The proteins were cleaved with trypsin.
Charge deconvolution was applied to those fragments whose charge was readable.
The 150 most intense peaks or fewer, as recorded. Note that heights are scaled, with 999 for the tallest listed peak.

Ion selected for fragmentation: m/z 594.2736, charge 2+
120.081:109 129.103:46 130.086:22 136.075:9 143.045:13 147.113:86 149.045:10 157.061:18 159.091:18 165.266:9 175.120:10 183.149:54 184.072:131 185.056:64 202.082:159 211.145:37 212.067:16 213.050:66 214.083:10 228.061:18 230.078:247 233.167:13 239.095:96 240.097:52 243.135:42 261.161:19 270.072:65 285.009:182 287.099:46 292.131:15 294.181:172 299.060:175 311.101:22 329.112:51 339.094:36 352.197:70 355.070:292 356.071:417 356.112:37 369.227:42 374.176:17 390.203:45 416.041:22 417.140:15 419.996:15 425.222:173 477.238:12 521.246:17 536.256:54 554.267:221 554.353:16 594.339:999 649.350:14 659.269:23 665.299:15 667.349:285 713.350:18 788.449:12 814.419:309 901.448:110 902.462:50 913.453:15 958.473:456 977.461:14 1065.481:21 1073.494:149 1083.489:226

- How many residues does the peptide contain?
  Length: 10 residues.

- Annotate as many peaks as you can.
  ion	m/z
F immonium	120.081
y1-18	129.103
y1-17	130.086
y1	147.113
a2	202.082
b2-18	212.067
b2-17	213.050
b2	230.078
int. FL-28	233.167
int. LE	243.135
int. FL	261.161
b3-17	270.072
b3	287.099
int. GSF	292.131
y2	294.181
int. LEM	374.176
int. FLE	390.203
y3	425.222
int. SFLE	477.238
int. FLEM	521.246
y4-18	536.256
y4	554.267
y5	667.349
y6	814.419
y7	901.448
y8	958.473
y9	1073.494

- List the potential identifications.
  NDGSFLEMFK [0.99]

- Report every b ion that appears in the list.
  b2 and b3.

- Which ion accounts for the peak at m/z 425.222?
  m/z 425.222 is y3: the last 3 residues (MFK), charge 1+.